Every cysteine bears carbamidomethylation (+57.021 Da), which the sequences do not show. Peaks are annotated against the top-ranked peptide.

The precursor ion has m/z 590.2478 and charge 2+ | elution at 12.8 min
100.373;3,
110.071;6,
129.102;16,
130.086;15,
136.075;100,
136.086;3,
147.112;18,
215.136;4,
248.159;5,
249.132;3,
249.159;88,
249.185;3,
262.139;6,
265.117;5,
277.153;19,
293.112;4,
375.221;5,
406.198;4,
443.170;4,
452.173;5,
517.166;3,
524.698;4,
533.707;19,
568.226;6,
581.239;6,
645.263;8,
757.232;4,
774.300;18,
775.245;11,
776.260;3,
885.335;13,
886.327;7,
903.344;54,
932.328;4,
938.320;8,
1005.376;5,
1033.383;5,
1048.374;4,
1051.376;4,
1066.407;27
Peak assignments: y1 +K (147.112), y2 +T (248.159), y7 (774.300), y8 +E (903.344), y8^2 (452.173), y9 +Y (1066.407), y9^2 (533.707), b2 +LY (277.153), b3 +E (406.198), b9 (1033.383), y1-H2O (129.102), y1-NH3 (130.086), y8-H2O (885.335), y8-H2O^2 (443.170), y9-H2O^2 (524.698), a2 (249.159), precursor-H2O^2 (581.239), YE-CO internal (265.117), YE internal (293.112), Imm-Y (136.075)
Ranking:
* LYEECSAGTK, carrying a sodium ion in place of a proton (+21.982 Da) at an undetermined site: 90%
Species: Salmo salar; Measured neutral mass: 1178.481 Da

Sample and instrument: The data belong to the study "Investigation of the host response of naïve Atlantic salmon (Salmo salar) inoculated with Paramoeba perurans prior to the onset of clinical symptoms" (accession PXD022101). The sample was taken from Salmo salar. Proteins were cut into peptides with trypsin. Acquisition: HCD on Q Exactive.